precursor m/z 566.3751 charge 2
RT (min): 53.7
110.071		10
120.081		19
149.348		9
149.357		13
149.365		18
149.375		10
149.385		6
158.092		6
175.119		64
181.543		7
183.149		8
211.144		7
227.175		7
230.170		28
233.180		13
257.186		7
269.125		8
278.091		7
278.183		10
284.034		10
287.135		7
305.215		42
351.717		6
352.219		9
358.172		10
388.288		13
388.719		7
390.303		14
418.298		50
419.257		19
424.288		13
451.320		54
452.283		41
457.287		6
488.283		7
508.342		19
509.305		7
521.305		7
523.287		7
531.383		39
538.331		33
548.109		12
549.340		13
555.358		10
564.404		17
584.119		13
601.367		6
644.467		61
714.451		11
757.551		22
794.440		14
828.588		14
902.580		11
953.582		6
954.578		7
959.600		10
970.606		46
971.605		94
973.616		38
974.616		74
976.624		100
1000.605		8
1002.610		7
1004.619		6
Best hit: [TMTpro]-LLLLAER (99%)
Chemical formula: C46[13C]7H95N11[15N]2O13
Explained intensity: 28%
Bonds covered: 6 of 6
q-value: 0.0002
Precursor neutral mass: 1130.736 Da
Ions assigned:
mz,ion
158.092,y1-NH3
175.119,y1
287.135,y2-NH3
305.215,whole tag
358.172,y3-NH3
390.303,a1
418.298,b1
488.283,y4
531.383,b2
601.367,y5
644.467,b3
714.451,y6
757.551,b4
828.588,b5

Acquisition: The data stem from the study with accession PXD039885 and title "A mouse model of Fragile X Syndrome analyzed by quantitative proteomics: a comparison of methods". The sample was prepared from Mus musculus. Cryopulverized cerebellum lysed by sonication, DTT/CAA, SP3 cleanup and on-bead Trypsin/LysC digestion; TMTpro labeling and high pH reverse phase fractionation; EASY-nLC 1200, 50 cm EASY-Spray column, Orbitrap Eclipse with MS2, SPS-MS3 or RTS-MS3 acquisition. The digest was prepared with trypsin. Acquisition details: instrument Orbitrap Eclipse, fragmentation HCD.